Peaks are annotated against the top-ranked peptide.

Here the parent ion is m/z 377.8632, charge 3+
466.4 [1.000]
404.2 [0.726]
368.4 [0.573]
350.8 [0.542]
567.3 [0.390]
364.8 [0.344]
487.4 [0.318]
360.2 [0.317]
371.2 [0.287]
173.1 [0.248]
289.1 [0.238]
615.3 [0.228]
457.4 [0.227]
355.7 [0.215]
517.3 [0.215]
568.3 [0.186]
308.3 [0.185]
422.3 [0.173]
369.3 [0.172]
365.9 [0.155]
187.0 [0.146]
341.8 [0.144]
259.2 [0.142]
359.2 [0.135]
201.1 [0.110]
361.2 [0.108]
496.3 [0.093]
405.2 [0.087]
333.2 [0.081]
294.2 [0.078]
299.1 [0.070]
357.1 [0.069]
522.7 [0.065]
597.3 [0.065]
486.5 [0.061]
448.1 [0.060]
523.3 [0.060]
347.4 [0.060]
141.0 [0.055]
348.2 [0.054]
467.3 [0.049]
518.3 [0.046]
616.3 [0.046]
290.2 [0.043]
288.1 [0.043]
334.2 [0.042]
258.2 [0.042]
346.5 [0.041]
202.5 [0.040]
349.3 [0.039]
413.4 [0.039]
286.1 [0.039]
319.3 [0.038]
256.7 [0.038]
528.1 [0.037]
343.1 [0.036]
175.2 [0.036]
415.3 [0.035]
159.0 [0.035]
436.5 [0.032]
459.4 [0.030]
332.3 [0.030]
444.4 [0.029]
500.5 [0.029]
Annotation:
y1 +R: 175.2
y2 +N: 289.1
y3 +D: 404.2
y4 +L: 517.3
y4++: 259.2
y7++ +REE: 466.4
b2 +SL: 201.1
b5 +REE: 615.3
b5++: 308.3
b6++ +L: 364.8
b7++ +D: 422.3
y7-H2O++: 457.4
b5-H2O: 597.3
b6-H2O++: 355.7
a2: 173.1
y3 M+1: 405.2
y4 M+1: 518.3
b5 M+1: 616.3
Matches: {"SLREELDNR": "secure"}
Mods: none; Formula: C45H78N16O18; Monoisotopic mass: 1130.5680 Da; Precursor error: -0.2 ppm; Share of listed intensity explained: 46%

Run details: This one is from Clostridioides difficile 050-P50-2011. The sample: material: cells (cytoplasmic proteome); genotype: wild type; treatment: low iron; dose: 0.2 µM iron; time: exponential growth phase; medium: Clostridium difficile minimal medium (CDMM). The proteins had been digested by trypsin. Acquired on LTQ Orbitrap Elite with CID. The fragment scans are low resolution (about ±0.5 m/z).